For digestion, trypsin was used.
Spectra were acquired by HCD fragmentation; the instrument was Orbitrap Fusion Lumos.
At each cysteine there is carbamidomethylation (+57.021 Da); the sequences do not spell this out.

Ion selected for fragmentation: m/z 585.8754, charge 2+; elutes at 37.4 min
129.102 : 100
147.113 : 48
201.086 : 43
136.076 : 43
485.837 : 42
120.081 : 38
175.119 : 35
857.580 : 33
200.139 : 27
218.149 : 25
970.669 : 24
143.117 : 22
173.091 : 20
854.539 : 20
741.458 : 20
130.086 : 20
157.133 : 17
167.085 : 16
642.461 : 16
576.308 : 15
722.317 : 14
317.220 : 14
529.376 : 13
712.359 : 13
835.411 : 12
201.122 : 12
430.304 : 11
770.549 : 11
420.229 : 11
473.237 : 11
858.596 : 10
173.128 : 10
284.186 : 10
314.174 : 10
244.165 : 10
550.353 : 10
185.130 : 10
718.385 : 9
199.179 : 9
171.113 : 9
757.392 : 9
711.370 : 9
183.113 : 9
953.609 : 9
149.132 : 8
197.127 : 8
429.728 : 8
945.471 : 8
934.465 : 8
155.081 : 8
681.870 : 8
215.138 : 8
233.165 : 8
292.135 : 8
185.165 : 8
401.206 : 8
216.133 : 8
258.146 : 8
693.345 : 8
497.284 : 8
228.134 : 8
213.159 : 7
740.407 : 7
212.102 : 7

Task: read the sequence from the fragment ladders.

From precursor m/z 585.8754 and charge 2+, the neutral mass comes to 1169.736 Da.

From a start of water plus a proton (19.018), the y ions read from the C-terminal end:
y1 147.113: +128.095 = K
y2 218.149: +71.036 = A
y3 317.220: +99.071 = V
y4 430.304: +113.084 = L/I
y5 529.376: +99.072 = V
y6 642.461: +113.085 = L/I
y7 770.549: +128.088 = K
y8 857.580: +87.031 = S
y9 970.669: +113.089 = L/I
Intact peptide (MH+) less the final y ion: 200.07 = a gap that may be A + E (this step gives no order)

b series from the N-terminal end, starting value H+ (1.007):
b2 201.086: +200.079 = a gap that may be A + E (this step gives no order)
b3 314.174: +113.088 = L/I
b4 401.206: +87.032 = S
b? 741.458: +340.252 = an unassigned stretch
b? 854.539: +113.081 = L/I
b? 953.609: +99.070 = V
MH+ - H2O - last b ion: 199.12 = a gap that may be A + K (this step gives no order)

The steps fix (200.079 Da)LSKLVLVAK, where a mass stands for residues that they leave open. L is written for L/I.

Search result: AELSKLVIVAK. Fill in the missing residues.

- AE: calculated 200.080, observed 200.079
Its calculated mass is 1169.738 Da, and the precursor gives 1169.736.

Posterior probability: 0.99
Peak assignments:
y1-H2O	129.102
y1-NH3	130.086
y1	147.113
a2	173.091
y2-H2O	200.139
b2	201.086
y2-NH3	201.122
y2	218.149
b3	314.174
y3	317.220
b4	401.206
y4	430.304
y9++	485.837
y5	529.376
y10++	550.353
y6	642.461
b7	741.458
y7	770.549
b8	854.539
y8	857.580
b9	953.609
y9	970.669